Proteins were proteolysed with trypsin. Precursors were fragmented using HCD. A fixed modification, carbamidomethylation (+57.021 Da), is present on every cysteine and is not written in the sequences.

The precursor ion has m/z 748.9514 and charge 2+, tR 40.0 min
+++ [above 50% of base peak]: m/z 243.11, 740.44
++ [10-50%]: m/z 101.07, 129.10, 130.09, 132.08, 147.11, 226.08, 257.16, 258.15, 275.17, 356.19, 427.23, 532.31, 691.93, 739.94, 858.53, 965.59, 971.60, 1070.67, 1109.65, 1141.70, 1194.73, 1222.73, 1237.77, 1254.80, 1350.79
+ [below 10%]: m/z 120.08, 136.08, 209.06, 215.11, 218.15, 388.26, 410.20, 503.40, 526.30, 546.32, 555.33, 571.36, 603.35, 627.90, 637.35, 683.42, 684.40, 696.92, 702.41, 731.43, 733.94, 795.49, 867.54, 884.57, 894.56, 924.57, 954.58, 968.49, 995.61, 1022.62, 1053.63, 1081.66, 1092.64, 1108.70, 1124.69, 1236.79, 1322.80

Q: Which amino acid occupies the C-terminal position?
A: K, that is, lysine.

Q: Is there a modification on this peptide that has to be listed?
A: Nope.

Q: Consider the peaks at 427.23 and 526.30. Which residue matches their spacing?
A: Gap of 99.07 observed, consistent with residue mass 99.07 for valine (V).

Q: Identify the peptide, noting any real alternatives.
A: {"NQLAVLRVAGSLQK": "99%"}

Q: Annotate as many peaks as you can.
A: imm Q = 101.07, y1-H2O = 129.10, y1-NH3 = 130.09, y1 = 147.11, a2 = 215.11, b2-NH3 = 226.08, b2 = 243.11, y2-H2O = 257.16, y2-NH3 = 258.15, y2 = 275.17, b3 = 356.19, y3 = 388.26, b4-NH3 = 410.20, b4 = 427.23, b5 = 526.30, y5 = 532.31, b11-H2O^2 = 546.32, b11^2 = 555.33, y11^2 = 571.36, y6 = 603.35, y12^2 = 627.90, y13-NH3^2 = 683.42, y7-H2O = 684.40, y13^2 = 691.93, y7 = 702.41, p-H2O^2 = 739.94, p-NH3^2 = 740.44, b7 = 795.49, y8 = 858.53, b8 = 894.56, y9-NH3 = 954.58, b9 = 965.59, y9 = 971.60, b10 = 1022.62, y10-NH3 = 1053.63, y10 = 1070.67, b11 = 1109.65, y11-NH3 = 1124.69, y11 = 1141.70, a12 = 1194.73, b12 = 1222.73, y12-H2O = 1236.79, y12-NH3 = 1237.77, y12 = 1254.80, a13 = 1322.80, b13 = 1350.79

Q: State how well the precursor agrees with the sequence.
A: Error +3.2 ppm vs. calculated m/z 748.9490.

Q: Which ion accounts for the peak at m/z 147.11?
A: For m/z 147.11, the assignment is y1: the last residue (K), charge 1+.

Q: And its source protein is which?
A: Charged multivesicular body protein 3 (CHMP3, Q9Y3E7), residues 93 to 106.

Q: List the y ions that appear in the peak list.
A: y1, y2, y3, y5, y6, y7, y8, y9, y10, y11, y12 and y13.